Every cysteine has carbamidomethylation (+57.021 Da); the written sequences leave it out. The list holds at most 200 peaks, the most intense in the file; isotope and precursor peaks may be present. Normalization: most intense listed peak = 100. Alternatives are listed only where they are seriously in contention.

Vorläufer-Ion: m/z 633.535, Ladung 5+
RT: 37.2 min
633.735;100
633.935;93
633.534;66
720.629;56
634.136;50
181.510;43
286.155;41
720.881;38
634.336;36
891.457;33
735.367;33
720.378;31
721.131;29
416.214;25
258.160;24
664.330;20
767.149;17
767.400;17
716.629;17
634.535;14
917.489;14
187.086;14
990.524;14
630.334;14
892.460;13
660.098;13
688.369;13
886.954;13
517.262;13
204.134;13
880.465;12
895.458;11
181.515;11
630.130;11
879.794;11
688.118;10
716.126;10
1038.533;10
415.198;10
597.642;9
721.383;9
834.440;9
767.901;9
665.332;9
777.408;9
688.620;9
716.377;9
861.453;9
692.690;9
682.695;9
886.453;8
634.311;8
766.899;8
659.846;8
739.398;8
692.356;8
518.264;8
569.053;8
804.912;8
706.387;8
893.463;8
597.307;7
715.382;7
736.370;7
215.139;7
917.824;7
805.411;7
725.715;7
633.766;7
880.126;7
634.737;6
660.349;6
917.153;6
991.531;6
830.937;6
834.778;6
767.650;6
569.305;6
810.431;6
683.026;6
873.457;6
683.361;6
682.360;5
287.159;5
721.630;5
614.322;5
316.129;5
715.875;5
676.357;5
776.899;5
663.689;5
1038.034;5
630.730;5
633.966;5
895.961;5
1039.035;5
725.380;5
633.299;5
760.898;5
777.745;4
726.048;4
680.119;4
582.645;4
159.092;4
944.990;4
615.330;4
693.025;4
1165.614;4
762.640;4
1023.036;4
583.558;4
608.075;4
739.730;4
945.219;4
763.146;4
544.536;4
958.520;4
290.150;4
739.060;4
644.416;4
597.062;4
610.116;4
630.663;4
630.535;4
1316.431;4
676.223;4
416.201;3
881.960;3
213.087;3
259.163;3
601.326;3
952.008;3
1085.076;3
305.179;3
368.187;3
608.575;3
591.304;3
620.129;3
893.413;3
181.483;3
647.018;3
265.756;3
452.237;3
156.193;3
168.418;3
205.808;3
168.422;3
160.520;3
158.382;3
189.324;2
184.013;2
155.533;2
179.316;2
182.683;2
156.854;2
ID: VWELGTGELKDTLIGHTSHVVGVAFTPDGK
Confidence: 0.90
Runners-up: none
Mods: none; Intensity explained: 50%; Cleavages seen: 13 of 29; Measured neutral mass: 3162.639 Da
Annotation:
159.09  imm W
204.13  y2+
258.16  a2+
259.16  a2+ isotope
286.16  b2+
287.16  b2+ isotope
368.19  y7++
415.20  b3+
416.20  b3+ isotope
416.21  y4+
517.26  y5+
518.26  y5+ isotope
630.13  precursor-NH3^5
630.33  precursor-NH3^5 isotope
630.54  precursor-NH3^5 2nd isotope
630.73  precursor-NH3^5 3rd isotope
633.53  precursor^5
633.74  precursor^5 isotope
633.94  precursor^5 2nd isotope
634.14  precursor^5 3rd isotope
664.33  y6+
665.33  y6+ isotope
692.36  b19+++
692.69  b19+++ isotope
693.03  b19+++ 2nd isotope
725.38  b20+++
725.72  b20+++ isotope
726.05  b20+++ 2nd isotope
735.37  y7+
736.37  y7+ isotope
767.40  y15-H2O++
767.90  y15-H2O++ isotope
777.41  b22+++
777.75  b22+++ isotope
804.91  y16++
805.41  y16++ isotope
810.43  b23+++
834.44  y8+
861.45  y17++
891.46  y9+
892.46  y9+ isotope
893.46  y9+ 2nd isotope
917.15  y27+++
917.49  y27+++ isotope
917.82  y27+++ 2nd isotope
990.52  y10+
991.53  y10+ isotope
1038.03  b19++
1038.53  b19++ isotope
1039.04  b19++ 2nd isotope
1165.61  b22++

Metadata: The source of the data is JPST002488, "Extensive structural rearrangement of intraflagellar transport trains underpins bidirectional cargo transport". The biological source of the sample is Chlamydomonas reinhardtii. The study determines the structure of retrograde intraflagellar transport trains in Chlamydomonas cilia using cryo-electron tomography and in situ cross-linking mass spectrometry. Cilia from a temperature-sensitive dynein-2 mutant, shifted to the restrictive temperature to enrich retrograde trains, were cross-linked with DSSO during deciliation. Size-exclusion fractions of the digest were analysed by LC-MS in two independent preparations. The sample: strain: CC-4422 (dhc1b-3, mt+); genotype: dhc1b-3 temperature-sensitive dynein-2 heavy chain mutant; material: cilia; treatment: 34 °C for 10 hours, in situ DSSO cross-linking; medium: Tris-acetate-phosphate (TAP); extract: DSSO cross-linked peptides, size exclusion chromatography fraction; fraction: SEC A4. Enzyme: trypsin. Instrument | Orbitrap Eclipse.